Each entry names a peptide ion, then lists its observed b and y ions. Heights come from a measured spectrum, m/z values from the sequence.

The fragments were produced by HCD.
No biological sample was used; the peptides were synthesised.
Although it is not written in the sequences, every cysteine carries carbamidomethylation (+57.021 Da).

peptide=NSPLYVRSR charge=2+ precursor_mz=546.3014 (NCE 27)
1) (175.119 9) y1
2) (202.082 15) b2
3) (262.151 5) y2
4) (299.135 3) b3
5) (340.696 2) y5^2+
6) (412.219 3) b4
7) (418.252 2) y3
8) (445.764 100) y7^2+
9) (489.280 16) y8^2+
10) (575.282 3) b5
11) (680.384 6) y5
12) (793.468 3) y6
13) (830.452 3) b7
14) (890.521 12) y7
15) (917.484 5) b8

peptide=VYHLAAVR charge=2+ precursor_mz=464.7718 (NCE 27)
1) (175.119 5) y1
2) (263.139 3) b2
3) (333.706 100) y6^2+
4) (345.224 5) y3
5) (400.198 25) b3
6) (415.238 25) y7^2+
7) (416.262 31) y4
8) (513.282 4) b4
9) (529.346 47) y5
10) (584.319 2) b5
11) (655.356 2) b6
12) (666.405 33) y6
13) (829.468 4) y7

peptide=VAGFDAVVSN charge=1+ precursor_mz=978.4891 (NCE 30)
1) (133.061 5) y1
2) (171.113 19) b2
3) (220.093 14) y2
4) (228.134 11) b3
5) (319.161 8) y3
6) (490.230 46) b5
7) (561.267 100) b6
8) (660.335 52) b7
9) (759.404 14) b8

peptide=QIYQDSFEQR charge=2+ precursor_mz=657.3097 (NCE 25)
1) (175.119 3) y1
2) (242.150 13) b2
3) (303.178 7) y2
4) (405.213 5) b3
5) (432.220 5) y3
6) (455.207 4) y7^2+
7) (536.738 9) y8^2+
8) (579.289 5) y4
9) (648.299 100) b5
10) (666.321 18) y5
11) (781.348 32) y6
12) (909.406 19) y7
13) (1072.469 53) y8
14) (1185.553 2) y9

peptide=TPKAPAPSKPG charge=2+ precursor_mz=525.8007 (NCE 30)
1) (173.092 100) y2
2) (199.108 6) b2
3) (301.187 5) y3
4) (327.203 14) b3
5) (332.195 4) b7^2+
6) (398.240 42) b4
7) (426.751 28) y9^2+
8) (439.758 9) b9^2+
9) (475.277 19) y10^2+
10) (485.272 16) y5
11) (566.330 21) b6
12) (653.362 49) y7
13) (724.399 21) y8
14) (750.414 15) b8
15) (852.494 8) y9
16) (878.509 45) b9

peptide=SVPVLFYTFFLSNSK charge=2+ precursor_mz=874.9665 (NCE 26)
1) (147.113 9) y1
2) (187.108 13) b2
3) (234.145 4) y2
4) (284.160 16) b3
5) (348.188 16) y3
6) (383.229 12) b4
7) (435.220 39) y4
8) (496.313 4) b5
9) (548.304 20) y5
10) (695.372 29) y6
11) (781.916 100) y13^2+
12) (842.441 29) y7
13) (943.488 52) y8
14) (1106.552 66) y9
15) (1253.620 75) y10
16) (1366.704 53) y11
17) (1465.773 5) y12
18) (1562.825 13) y13